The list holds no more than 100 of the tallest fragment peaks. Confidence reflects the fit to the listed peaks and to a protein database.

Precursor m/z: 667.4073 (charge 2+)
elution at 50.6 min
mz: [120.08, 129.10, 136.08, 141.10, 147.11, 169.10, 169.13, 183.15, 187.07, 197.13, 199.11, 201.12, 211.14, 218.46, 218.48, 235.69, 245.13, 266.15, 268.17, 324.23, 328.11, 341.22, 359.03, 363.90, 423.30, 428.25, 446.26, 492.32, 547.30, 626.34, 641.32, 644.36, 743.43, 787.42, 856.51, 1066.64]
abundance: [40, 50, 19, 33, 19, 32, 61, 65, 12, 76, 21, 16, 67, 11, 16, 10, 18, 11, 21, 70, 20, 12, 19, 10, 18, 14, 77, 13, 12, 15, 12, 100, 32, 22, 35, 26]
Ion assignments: y1-H2O at 129.10, int PA-CO at 141.10, y1 at 147.11, int PA at 169.10, a2 at 169.13, int PI-CO at 183.15, b2 at 197.13, int PT at 199.11, int PI at 211.14, int PAP at 266.15, b3 at 268.17, int PIL at 324.23, int PILV at 423.30, y4-H2O at 428.25, y4 at 446.26, int PAPIL at 492.32, y5 at 547.30, y6-H2O at 626.34, y6 at 644.36, y7 at 743.43, y8 at 856.51, y10 at 1066.64
Best match: VPAPILVPTPTTK
Match probability: 0.99
Precursor mass error: -1.2 ppm; From protein: Uncharacterized protein (AFUA_2G05920, Q4WHC2)

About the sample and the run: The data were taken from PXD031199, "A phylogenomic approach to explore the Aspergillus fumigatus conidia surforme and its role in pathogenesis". The digesting enzyme was trypsin. Spectra were acquired on Q Exactive HF.